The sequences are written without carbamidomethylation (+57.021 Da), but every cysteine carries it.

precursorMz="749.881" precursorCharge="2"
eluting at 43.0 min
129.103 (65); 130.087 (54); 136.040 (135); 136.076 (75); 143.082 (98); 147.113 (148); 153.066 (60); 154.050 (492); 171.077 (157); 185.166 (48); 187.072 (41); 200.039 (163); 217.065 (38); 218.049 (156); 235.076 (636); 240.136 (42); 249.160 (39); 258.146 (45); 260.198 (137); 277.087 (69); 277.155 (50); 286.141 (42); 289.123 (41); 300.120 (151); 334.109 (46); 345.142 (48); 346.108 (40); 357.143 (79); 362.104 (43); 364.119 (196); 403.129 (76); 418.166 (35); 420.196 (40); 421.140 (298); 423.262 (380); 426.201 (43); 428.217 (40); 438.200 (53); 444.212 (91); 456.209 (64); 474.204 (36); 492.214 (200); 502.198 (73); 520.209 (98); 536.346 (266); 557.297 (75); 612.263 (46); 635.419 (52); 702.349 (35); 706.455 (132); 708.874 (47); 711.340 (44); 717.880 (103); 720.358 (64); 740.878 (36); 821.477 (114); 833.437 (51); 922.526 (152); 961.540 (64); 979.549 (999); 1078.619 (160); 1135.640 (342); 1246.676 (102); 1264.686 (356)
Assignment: SM[+15.9949]EGVGTDAVIYLK
Match confidence: 99%
Molecular formula: C65H107N15O23S
Calculated monoisotopic mass: 1497.7385 Da
Backbone bonds with an ion: 12 of 13
From protein: [Pyruvate dehydrogenase (acetyl-transferring)] kinase isozyme 3, mitochondrial (PDK3, Q15120)
Protein positions: 346-359
Order not shown by the fragments: S1-M2
Peak assignments: 979.55: y9 | 235.08: b2 | 423.26: y3 | 1264.69: y12 | 1135.64: y11 | 421.14: b4 | 536.35: y4 | 492.21: a5 | 364.12: b3 | 1078.62: y10 | 171.08: b2-64 | 922.53: y8 | 300.12: b3-64 | 147.11: y1 | 260.20: y2 | 706.46: y6 | 821.48: y7 | 717.88: p-64^2 | 1246.68: y12-18 | 520.21: b5 | 357.14: b4-64 | 403.13: b4-18 | 136.08: immonium Y | 502.20: b5-18 | 277.09: int(M[+15.9949]E) | 129.10: y1-18 | 456.21: b5-64 | 961.54: y9-18 | 130.09: y1-17 | 635.42: y5 | 277.16: int(IY) | 345.14: int(GTDA) | 334.11: int(M[+15.9949]EG) | 258.15: int(VGT) | 240.14: int(VGT-18) | 286.14: int(EGV) | 187.07: int(EG) | 346.11: b3-18 | 249.16: int(IY-28) | 217.07: b2-18 | 740.88: p-18^2

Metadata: Taxonomy: Homo sapiens. Fragmented using HCD.